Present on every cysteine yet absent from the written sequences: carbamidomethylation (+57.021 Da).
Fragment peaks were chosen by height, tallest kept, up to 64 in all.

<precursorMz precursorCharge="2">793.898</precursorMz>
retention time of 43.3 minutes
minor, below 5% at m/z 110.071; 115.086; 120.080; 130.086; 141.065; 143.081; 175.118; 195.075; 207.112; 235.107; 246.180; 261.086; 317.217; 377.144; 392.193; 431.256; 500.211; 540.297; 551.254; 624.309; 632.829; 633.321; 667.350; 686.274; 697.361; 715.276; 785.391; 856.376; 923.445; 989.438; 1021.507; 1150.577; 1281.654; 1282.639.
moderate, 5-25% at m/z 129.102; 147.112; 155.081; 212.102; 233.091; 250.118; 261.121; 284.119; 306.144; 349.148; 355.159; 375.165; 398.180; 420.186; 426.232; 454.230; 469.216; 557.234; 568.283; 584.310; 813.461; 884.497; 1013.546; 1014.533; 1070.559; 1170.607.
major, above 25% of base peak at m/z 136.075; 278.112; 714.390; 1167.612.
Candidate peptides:
1) AAYNPGQ(+0.98)AVPWNAVK: near certain
Calculated mass: 1585.7889 Da
Share of listed intensity explained: 85%
Protein match: Cell cycle and apoptosis regulator protein 2 (CCAR2, Q8N163)
Measured neutral mass: 1585.781 Da
Assigned peaks: a(2)+ = 115.086, y(1)-H2O+ = 129.102, y(1)-NH3+ = 130.086, Imm-Y = 136.075, b(2)+ = 143.081, y(1)+ = 147.112, int(PG) = 155.081, int(AY-CO) = 207.112, int(NP) = 212.102, int(AY) = 235.107, y(2)+ = 246.180, int(YN-CO) = 250.118, int(YN) = 278.112, b(3)+ = 306.144, y(3)+ = 317.217, int(AYN) = 349.148, int(PGQ(+0.98)A) = 355.159, int(YNP) = 375.165, a(4)+ = 392.193, int(PWN) = 398.180, b(4)+ = 420.186, y(4)+ = 431.256, int(PGQ(+0.98)AV) = 454.230, int(PWNA) = 469.216, b(5)-NH3+ = 500.211, b(6)-NH3+ = 557.234, int(PWNAV) = 568.283, y(11)++ = 584.310, b(7)-NH3+ = 686.274, y(6)-NH3+ = 697.361, y(6)+ = 714.390, precursor-NH3++ = 785.391, y(7)+ = 813.461, b(9)-NH3+ = 856.376, y(8)+ = 884.497, y(9)+ = 1013.546, y(10)+ = 1070.559, y(11)-NH3+ = 1150.577, y(11)+ = 1167.612, y(12)+ = 1281.654

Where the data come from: The sample was sourced from Homo sapiens. Proteolysis: trypsin. Fragmentation | HCD.